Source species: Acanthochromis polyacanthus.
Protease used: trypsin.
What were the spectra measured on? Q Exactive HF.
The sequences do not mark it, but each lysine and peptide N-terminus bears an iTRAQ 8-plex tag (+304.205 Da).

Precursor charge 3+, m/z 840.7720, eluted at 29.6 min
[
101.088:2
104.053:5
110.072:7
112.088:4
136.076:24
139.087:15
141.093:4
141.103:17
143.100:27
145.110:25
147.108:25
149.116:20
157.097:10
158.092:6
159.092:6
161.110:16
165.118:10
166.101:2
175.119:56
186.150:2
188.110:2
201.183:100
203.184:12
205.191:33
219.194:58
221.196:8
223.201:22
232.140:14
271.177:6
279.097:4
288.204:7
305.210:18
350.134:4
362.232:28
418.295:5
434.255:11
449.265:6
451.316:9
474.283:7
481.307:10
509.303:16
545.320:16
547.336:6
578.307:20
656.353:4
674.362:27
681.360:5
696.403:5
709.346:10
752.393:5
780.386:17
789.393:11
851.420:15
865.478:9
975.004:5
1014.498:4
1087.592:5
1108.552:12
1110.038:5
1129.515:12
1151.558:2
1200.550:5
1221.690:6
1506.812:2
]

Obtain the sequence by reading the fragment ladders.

The uncharged mass of the precursor at m/z 840.7720 (3+) is 2519.294 Da.

y series, read from the C-terminus, starting from water plus a proton (19.018):
y1 175.119: +156.101 = R
y2 288.204: +113.085 = L/I
y3 474.283: +186.079 = W
y4 545.320: +71.037 = A
y5 674.362: +129.042 = E
y6 789.393: +115.031 = D
y7 1221.690: +432.297 = K(+304.21)
y? 1506.812: +285.122 = an unresolved gap
From the final y ion to the whole peptide (MH+): 1013.49 = an unresolved gap

Take a proton (1.007) as the start and read the b series from the N-terminus:
b1 362.232: +361.225 = G with the terminal +304.21
b2 449.265: +87.033 = S
b3 578.307: +129.042 = E
b4 709.346: +131.039 = M
b5 780.386: +71.040 = A
b6 851.420: +71.034 = A
b7 1014.498: +163.078 = Y
b8 1129.515: +115.017 = D
b9 1200.550: +71.035 = A

Joining the ladders at b 1200.550 and y 1221.690: 99.07 = V

GSEMAAYDAVKDEAWLR, calculated mass 2519.294 Da, is the peptide that was matched. Telling L from I takes more than these masses.

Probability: 0.99
Fragment ions: 104.053 (immonium M), 112.088 (immonium R-NH3), 136.076 (immonium Y), 158.092 (y1-NH3), 159.092 (immonium W), 175.119 (y1), 271.177 (y2-NH3), 288.204 (y2), 305.210 (cleaved tag), 350.134 (internal-AYD), 362.232 (b1), 449.265 (b2), 474.283 (y3), 545.320 (y4), 578.307 (b3), 656.353 (y5-H2O), 674.362 (y5), 696.403 (y9^2), 709.346 (b4), 752.393 (a5), 780.386 (b5), 789.393 (y6), 851.420 (b6), 1014.498 (b7), 1108.552 (b15-NH3^2), 1129.515 (b8), 1200.550 (b9), 1221.690 (y7), 1506.812 (y10)